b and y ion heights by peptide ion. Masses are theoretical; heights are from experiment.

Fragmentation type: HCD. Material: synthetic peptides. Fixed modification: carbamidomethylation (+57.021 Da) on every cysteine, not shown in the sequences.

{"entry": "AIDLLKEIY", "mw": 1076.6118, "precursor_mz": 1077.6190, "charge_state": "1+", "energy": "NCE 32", "ions": [[896.545, 24, "b8"], [893.498, 2, "y7"], [783.461, 82, "b7"], [778.471, 1, "y6"], [665.387, 5, "y5"], [654.419, 7, "b6"], [552.303, 28, "y4"], [526.324, 28, "b5"], [413.239, 100, "b4"], [300.155, 95, "b3"], [295.165, 3, "y2"], [185.128, 9, "b2"], [182.081, 2, "y1"]]}

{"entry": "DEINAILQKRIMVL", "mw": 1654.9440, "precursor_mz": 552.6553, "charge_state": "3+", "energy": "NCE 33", "ions": [[1113.718, 6, "y9"], [1000.634, 29, "y8"], [887.549, 13, "y7"], [759.491, 11, "y6"], [706.445, 87, "y12++"], [649.902, 93, "y11++"], [631.396, 8, "y5"], [592.881, 35, "y10++"], [557.362, 21, "y9++"], [500.820, 12, "y8++"], [444.278, 3, "y7++"], [358.161, 7, "b3"], [245.077, 100, "b2"], [231.170, 11, "y2"], [132.102, 53, "y1"]]}

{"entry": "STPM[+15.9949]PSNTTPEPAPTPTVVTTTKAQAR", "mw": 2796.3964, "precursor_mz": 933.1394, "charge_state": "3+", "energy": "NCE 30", "ions": [[1638.917, 10, "y16"], [1470.828, 32, "y14"], [1373.775, 9, "y13"], [1272.727, 58, "y12"], [1183.122, 48, "y23++"], [1175.674, 8, "y11"], [1091.079, 3, "y21++"], [1074.627, 8, "y10"], [983.534, 26, "y19++"], [975.558, 45, "y9"], [933.010, 100, "y18++"], [876.490, 46, "y8"], [819.962, 91, "y16++"], [775.442, 18, "y7"], [771.436, 10, "y15++"], [735.917, 70, "y14++"], [687.391, 2, "y13++"], [674.394, 11, "y6"], [636.867, 91, "y12++"], [573.347, 9, "y5"], [537.817, 8, "y10++"], [488.283, 9, "y9++"], [445.252, 9, "y4"], [438.749, 8, "y8++"], [433.175, 10, "b4"], [374.215, 2, "y3"], [175.119, 3, "y1"]]}